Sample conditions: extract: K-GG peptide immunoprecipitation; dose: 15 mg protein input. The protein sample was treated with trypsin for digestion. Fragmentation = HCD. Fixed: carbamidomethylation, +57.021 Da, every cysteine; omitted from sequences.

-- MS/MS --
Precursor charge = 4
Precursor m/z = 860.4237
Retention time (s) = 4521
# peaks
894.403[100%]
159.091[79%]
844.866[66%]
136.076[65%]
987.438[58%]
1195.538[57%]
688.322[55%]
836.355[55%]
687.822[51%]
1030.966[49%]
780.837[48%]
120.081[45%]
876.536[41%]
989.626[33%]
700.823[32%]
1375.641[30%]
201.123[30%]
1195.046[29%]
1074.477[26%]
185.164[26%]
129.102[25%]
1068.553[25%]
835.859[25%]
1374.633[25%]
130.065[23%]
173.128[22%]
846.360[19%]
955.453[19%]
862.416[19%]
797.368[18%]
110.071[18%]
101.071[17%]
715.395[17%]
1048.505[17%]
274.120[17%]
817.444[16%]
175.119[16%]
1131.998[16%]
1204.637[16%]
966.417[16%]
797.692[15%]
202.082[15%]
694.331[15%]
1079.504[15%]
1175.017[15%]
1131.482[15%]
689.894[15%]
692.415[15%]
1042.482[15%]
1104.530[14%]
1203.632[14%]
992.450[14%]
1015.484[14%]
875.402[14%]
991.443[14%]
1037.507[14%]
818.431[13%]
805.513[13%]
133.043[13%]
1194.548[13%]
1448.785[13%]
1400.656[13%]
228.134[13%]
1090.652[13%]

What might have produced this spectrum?
ISLQLHLALTSNSSWVQCPSHLELM[Oxidation]NQCR
Posterior probability: 0.99

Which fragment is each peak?
imm Q at 101.071 | imm H at 110.071 | imm C(cam) at 133.043 | imm W at 159.091 | a2 at 173.128 | y1 at 175.119 | b2 at 201.123 | int. SN at 202.082 | int. VQ at 228.134 | int. SW at 274.120 | b13²⁺ at 689.894 | b6 at 692.415 | y11²⁺ at 700.823 | y12²⁺ at 780.837 | b15-H2O²⁺ at 817.444 | y13-H2O²⁺ at 835.859 | y13-NH3²⁺ at 836.355 | y13²⁺ at 844.866 | b8 at 876.536 | y14²⁺ at 894.403 | y7 at 966.417 | y15²⁺ at 987.438 | b9 at 989.626 | y16²⁺ at 1030.966 | y26³⁺ at 1042.482 | b19²⁺ at 1068.553 | y17²⁺ at 1074.477 | y8 at 1079.504 | b10 at 1090.652 | y18²⁺ at 1131.482 | y19²⁺ at 1175.017 | y11 at 1400.656 | b14-NH3 at 1448.785

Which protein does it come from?
Tripeptidyl-peptidase 2 (TPP2, P29144), residues 565 to 593.

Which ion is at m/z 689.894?
At m/z 689.894: b13²⁺, corresponding to the first 13 residues (ISLQLHLALTSNS), charge 2+.